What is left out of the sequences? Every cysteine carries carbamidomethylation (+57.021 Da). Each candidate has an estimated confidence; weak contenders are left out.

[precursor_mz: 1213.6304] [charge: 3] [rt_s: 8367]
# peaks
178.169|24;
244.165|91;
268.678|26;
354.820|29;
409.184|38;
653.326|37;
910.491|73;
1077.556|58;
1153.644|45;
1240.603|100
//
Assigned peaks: {"244.165": "y2", "653.326": "b6", "1077.556": "b10", "1153.644": "y10"}
Best candidate: SLSHIDPDVLYPSLNVTSFDSVVPEKLDDLVPK (confidence 60%)
Observed mass: 3637.869 Da

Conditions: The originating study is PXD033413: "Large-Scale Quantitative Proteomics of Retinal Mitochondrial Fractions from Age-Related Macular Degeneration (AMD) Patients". The sample was obtained from Homo sapiens. Sample conditions: material: retinal pigment epithelium, organelle-enriched fraction; clinical group: early AMD (Minnesota Grading System stage 2). The protease here was trypsin. The data come from Orbitrap Fusion Lumos.